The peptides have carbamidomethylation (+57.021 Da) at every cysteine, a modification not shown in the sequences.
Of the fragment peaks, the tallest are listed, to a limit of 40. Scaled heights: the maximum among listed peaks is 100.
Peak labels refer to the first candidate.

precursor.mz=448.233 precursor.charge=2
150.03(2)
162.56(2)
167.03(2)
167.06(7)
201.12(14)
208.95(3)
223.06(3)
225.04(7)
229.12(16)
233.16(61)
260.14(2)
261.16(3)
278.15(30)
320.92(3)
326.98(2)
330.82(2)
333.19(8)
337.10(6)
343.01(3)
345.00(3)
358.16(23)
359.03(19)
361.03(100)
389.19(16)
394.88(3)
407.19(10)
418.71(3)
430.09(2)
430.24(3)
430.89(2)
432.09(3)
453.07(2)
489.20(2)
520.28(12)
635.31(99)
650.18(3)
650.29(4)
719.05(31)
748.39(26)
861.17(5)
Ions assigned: 201.12: int ID-28, 229.12: int ID, 233.16: a2, 260.14: y2-18, 261.16: b2, 278.15: y2, 358.16: int DIE, 389.19: y3-18, 407.19: y3, 489.20: int DIEM, 520.28: y4, 635.31: y5, 748.39: y6
Candidates, best first: {"FIDIEMK": "99%"}
Mods: none; Chemical formula: C41H66N8O12S; Intensity explained: 57%; Cleavages seen: 5 of 6; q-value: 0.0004; Order taken from the database: M6-K7

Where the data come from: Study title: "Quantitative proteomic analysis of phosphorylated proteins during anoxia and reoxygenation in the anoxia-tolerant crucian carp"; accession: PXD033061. Sample from Carassius carassius. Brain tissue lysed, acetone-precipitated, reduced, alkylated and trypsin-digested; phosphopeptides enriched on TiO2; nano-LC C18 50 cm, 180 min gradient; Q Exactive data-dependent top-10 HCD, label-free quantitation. Recorded for this sample: material: brain; extract: phosphopeptides (TiO2 enrichment). Enzyme used for proteolysis: trypsin. The instrument in this experiment was Q Exactive.